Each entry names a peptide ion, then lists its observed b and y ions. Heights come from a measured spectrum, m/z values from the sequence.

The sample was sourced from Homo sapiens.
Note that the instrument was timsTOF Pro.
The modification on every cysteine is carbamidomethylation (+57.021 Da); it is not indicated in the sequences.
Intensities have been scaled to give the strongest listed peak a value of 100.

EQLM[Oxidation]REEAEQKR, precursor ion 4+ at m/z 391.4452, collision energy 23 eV
  {431.2725, 46} "y3"
  {445.2223, 62} "y7(2+)"
  {523.2729, 77} "y8(2+)"
  {560.3151, 90} "y4"
  {596.7906, 100} "y9(2+)"
  {631.3522, 92} "y5"
  {889.4374, 30} "y7"

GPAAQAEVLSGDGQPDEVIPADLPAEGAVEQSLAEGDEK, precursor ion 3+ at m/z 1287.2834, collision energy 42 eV
  {448.2038, 56} "y4"
  {648.2835, 39} "y6"
  {815.3837, 37} "y16(2+)"
  {837.4465, 38} "b9"
  {976.4582, 35} "y9"
  {1013.4842, 65} "y20(2+)"
  {1070.0262, 35} "y21(2+)"
  {1096.5270, 41} "b12"
  {1281.6069, 29} "b14"
  {1290.1216, 100} "y25(2+)"
  {1378.6598, 18} "b15"
  {1512.2018, 37} "y30(2+)"

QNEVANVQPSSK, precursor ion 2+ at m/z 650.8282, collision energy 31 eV
  {372.1514, 63} "b3"
  {418.2296, 100} "y4"
  {471.2198, 63} "b4"
  {542.2569, 45} "b5"
  {546.2882, 66} "y5"
  {645.3566, 65} "y6"
  {656.2998, 70} "b6"
  {759.3995, 32} "y7"
  {830.4366, 8} "y8"
  {883.4268, 43} "b8"
  {929.5051, 69} "y9"
  {1058.5476, 24} "y10"
  {1172.5906, 34} "y11"

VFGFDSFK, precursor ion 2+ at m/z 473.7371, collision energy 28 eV
  {247.1441, 24} "b2"
  {294.1812, 28} "y2"
  {304.1656, 58} "b3"
  {381.2133, 44} "y3"
  {496.2402, 100} "y4"
  {643.3086, 28} "y5"
  {700.3301, 88} "y6"
  {847.3985, 51} "y7"

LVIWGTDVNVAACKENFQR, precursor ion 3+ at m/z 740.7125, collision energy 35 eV
  {213.1598, 22} "b2"
  {303.1775, 33} "y2"
  {326.2438, 19} "b3"
  {450.2459, 33} "y3"
  {512.3231, 19} "b4"
  {526.7507, 28} "y8(2+)"
  {562.2693, 34} "y9(2+)"
  {564.2889, 21} "y4"
  {569.3446, 17} "b5"
  {668.8250, 23} "y11(2+)"
  {670.3923, 34} "b6"
  {693.3315, 24} "y5"
  {718.3592, 20} "y12(2+)"
  {775.8726, 15} "y13(2+)"
  {785.4192, 38} "b7"
  {821.4265, 24} "y6"
  {826.3965, 31} "y14(2+)"
  {854.9072, 100} "y15(2+)"
  {884.4876, 14} "b8"
  {947.9468, 34} "y16(2+)"
  {981.4571, 28} "y7"
  {1004.4889, 25} "y17(2+)"
  {1052.4941, 18} "y8"
  {1123.5312, 18} "y9"
  {1222.5997, 9} "y10"
  {1336.6427, 7} "y11"

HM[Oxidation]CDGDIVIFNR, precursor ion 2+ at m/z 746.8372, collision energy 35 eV
  {285.1016, 93} "b2"
  {289.1619, 100} "y2"
  {436.2303, 64} "y3"
  {549.3143, 49} "y4"
  {560.1592, 56} "b4"
  {617.1807, 50} "b5"
  {648.3828, 61} "y5"
  {732.2076, 83} "b6"
  {761.4669, 73} "y6"
  {933.5153, 57} "y8"
  {1048.5422, 76} "y9"
  {1208.5729, 44} "y10"

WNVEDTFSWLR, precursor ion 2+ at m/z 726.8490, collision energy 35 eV
  {288.2030, 51} "y2"
  {301.1295, 87} "b2"
  {400.1979, 49} "b3"
  {474.2823, 45} "y3"
  {529.2405, 34} "b4"
  {561.3143, 100} "y4"
  {708.3828, 55} "y5"
  {745.3151, 32} "b6"
  {809.4304, 98} "y6"
  {892.3835, 54} "b7"
  {924.4574, 89} "y7"
  {1053.5000, 59} "y8"
  {1152.5684, 27} "y9"
  {1165.4949, 49} "b9"
  {1266.6113, 26} "y10"

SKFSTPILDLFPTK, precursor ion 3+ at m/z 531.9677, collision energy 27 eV
  {345.2133, 32} "y3"
  {363.2027, 41} "b3"
  {450.2347, 36} "b4"
  {492.2816, 45} "y4"
  {495.2687, 100} "b9(2+)"
  {551.2824, 44} "b5"
  {605.3657, 47} "y5"
  {648.3351, 27} "b6"
  {720.3926, 84} "y6"
  {761.4192, 50} "b7"
  {833.4767, 39} "y7"
  {874.5033, 33} "b8"
  {946.5608, 27} "y8"

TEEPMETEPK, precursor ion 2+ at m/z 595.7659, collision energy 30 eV
  {231.0975, 51} "b2"
  {244.1656, 77} "y2"
  {360.1401, 100} "b3"
  {373.2082, 32} "y3"
  {474.2558, 47} "y4"
  {588.2334, 81} "b5"
  {603.2985, 33} "y5"
  {734.3389, 50} "y6"
  {831.3917, 47} "y7"
  {960.4343, 30} "y8"

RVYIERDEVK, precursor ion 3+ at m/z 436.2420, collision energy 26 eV
  {331.1870, 59} "b5(2+)"
  {409.2376, 54} "b6(2+)"
  {419.2401, 74} "b3"
  {466.7511, 35} "b7(2+)"
  {490.2508, 59} "y4"
  {526.2745, 35} "y8(2+)"
  {531.2723, 100} "b8(2+)"
  {532.3242, 48} "b4"
  {580.8066, 69} "b9(2+)"
  {646.3519, 29} "y5"
  {661.3668, 35} "b5"
  {775.3945, 40} "y6"
  {888.4785, 51} "y7"

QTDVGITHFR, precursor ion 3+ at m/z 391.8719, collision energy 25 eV
  {280.6506, 47} "y4(2+)"
  {322.1874, 42} "y2"
  {365.7034, 43} "y6(2+)"
  {444.2089, 59} "b4"
  {459.2463, 54} "y3"
  {472.7511, 48} "y8(2+)"
  {500.2484, 31} "b9(2+)"
  {501.2303, 79} "b5"
  {560.2939, 100} "y4"
  {614.3144, 24} "b6"
  {673.3780, 27} "y5"
  {715.3621, 45} "b7"
  {730.3995, 52} "y6"
  {829.4679, 42} "y7"
  {944.4948, 25} "y8"

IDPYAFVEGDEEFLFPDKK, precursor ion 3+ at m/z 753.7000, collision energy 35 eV
  {229.1183, 5} "b2"
  {275.2078, 83} "y2"
  {326.1711, 57} "b3"
  {390.2347, 35} "y3"
  {447.7578, 52} "y7(2+)"
  {487.2875, 100} "y4"
  {489.2344, 90} "b4"
  {560.2715, 46} "b5"
  {634.3559, 72} "y5"
  {662.8246, 52} "y11(2+)"
  {707.3399, 35} "b6"
  {727.3459, 68} "y12(2+)"
  {747.4399, 16} "y6"
  {776.8801, 48} "y13(2+)"
  {806.4083, 29} "b7"
  {850.4143, 62} "y14(2+)"
  {894.5084, 49} "y7"
  {967.4645, 87} "y16(2+)"
  {1015.9909, 39} "y17(2+)"
  {1073.5044, 70} "y18(2+)"
  {1152.5935, 15} "y9"
  {1236.5419, 20} "b11"
  {1324.6420, 39} "y11"
  {1453.6846, 70} "y12"